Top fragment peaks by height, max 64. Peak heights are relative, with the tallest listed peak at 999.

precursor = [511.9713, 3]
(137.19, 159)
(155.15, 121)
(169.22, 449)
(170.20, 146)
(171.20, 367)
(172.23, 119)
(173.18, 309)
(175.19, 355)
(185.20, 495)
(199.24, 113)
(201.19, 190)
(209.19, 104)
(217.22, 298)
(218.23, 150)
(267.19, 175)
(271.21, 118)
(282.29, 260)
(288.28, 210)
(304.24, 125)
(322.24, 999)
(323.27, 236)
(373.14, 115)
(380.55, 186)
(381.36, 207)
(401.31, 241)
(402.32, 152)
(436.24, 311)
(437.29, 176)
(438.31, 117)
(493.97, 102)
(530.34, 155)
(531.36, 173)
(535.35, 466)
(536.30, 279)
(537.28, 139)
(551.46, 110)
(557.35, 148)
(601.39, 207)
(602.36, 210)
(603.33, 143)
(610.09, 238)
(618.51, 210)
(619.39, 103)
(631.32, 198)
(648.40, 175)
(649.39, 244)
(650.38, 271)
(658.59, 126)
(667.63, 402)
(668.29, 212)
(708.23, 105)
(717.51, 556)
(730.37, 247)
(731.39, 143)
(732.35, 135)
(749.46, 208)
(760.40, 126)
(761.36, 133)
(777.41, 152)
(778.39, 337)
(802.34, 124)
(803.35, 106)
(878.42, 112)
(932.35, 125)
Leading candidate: K(+8)LHAVVETLVNHR(+10) (99%)
Elemental formula: C55[13C]12H114N16[15N]6O18 | Explained intensity: 22% | Cleavages seen: 8 of 12 | Protein: Sorting nexin-1 (SNX1, Q13596) | Protein positions: 325-337 | Taxon: Homo sapiens | Stretches of unproven order: K1-V5
Fragment annotation: y1 (185.20), y2-H2O (304.24), y2 (322.24), y3 (436.24), y4 (535.35), b5 (557.35), y5 (648.40), y6 (749.46), y7 (878.42)

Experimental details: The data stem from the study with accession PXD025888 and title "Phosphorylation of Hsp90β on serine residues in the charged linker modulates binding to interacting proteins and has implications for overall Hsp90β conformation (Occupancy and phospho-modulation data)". Sample source (organism): Homo sapiens. The instrument in this experiment was Orbitrap Fusion. Low-resolution MS/MS; allow 0.5 m/z on fragment masses.